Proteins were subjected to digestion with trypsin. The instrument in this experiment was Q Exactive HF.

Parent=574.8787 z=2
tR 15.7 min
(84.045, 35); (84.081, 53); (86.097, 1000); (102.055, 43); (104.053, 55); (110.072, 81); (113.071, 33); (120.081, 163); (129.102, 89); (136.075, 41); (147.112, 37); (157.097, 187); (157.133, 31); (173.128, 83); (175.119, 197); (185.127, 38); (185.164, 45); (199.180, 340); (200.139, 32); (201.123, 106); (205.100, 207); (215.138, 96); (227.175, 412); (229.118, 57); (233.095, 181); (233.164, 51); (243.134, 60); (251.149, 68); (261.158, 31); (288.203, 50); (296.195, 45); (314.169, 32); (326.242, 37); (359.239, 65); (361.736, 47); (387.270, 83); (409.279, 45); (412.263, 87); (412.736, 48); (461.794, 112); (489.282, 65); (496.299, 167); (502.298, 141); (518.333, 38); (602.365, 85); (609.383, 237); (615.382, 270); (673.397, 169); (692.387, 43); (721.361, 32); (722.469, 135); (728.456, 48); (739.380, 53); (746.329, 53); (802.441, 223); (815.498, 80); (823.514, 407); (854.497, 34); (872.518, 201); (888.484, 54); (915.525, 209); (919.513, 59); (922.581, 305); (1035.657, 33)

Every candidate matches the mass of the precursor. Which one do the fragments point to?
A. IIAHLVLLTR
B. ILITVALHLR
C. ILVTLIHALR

Result: C, ILVTLIHALR.

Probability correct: 99%
Peak identities:
86.097 L/I immonium
110.072 H immonium
157.133 internal AL-CO
173.128 internal VT-CO
175.119 y1
185.127 internal AL
199.180 a2
201.123 internal VT
215.138 internal TL
227.175 b2
251.149 internal IH
288.203 y2
326.242 b3
359.239 y3
361.736 y6^2
409.279 b4-H2O
412.263 y7^2
461.794 y8^2
496.299 y4
518.333 y9^2
609.383 y5
722.469 y6
823.514 y7
922.581 y8
1035.657 y9